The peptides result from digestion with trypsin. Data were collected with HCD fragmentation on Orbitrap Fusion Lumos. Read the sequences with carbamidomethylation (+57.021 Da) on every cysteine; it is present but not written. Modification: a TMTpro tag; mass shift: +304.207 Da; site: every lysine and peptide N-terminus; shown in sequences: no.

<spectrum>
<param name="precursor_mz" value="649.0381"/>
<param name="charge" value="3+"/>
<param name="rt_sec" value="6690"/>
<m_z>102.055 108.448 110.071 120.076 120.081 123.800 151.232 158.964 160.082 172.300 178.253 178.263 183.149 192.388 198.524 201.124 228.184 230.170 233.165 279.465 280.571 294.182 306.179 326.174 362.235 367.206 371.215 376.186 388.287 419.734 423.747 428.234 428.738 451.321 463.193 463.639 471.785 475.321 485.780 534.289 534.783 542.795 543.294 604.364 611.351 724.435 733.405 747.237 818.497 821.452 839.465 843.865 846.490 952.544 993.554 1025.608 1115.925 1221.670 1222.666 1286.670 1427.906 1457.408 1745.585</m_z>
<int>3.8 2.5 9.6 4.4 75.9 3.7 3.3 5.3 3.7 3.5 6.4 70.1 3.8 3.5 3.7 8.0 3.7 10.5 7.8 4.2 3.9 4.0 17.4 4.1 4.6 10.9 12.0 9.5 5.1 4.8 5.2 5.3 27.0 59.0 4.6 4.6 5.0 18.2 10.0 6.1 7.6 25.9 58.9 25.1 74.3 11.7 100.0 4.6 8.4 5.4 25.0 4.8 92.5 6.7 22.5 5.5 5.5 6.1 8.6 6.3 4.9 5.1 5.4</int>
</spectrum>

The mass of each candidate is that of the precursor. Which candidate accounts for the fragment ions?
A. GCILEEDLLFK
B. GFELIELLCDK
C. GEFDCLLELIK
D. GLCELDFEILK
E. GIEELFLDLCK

It is E, GIEELFLDLCK. Matched b and y ions stand at 2 for A, 5 for B, 2 for C, 3 for D and 13 for E.

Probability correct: 0.99
Peak labels: {"451.321": "y1 +K", "611.351": "y2 +C", "306.179": "y2(2+)", "724.435": "y3 +L", "839.465": "y4 +D", "952.544": "y5 +L", "362.235": "b1 +G", "475.321": "b2 +I", "604.364": "b3 +E", "733.405": "b4 +E", "846.490": "b5 +L", "993.554": "b6 +F", "1221.670": "b8 +LD", "821.452": "y4-18", "818.497": "a5", "376.186": "int. FLD", "102.055": "imm E", "120.081": "imm F", "1222.666": "b8 isotope"}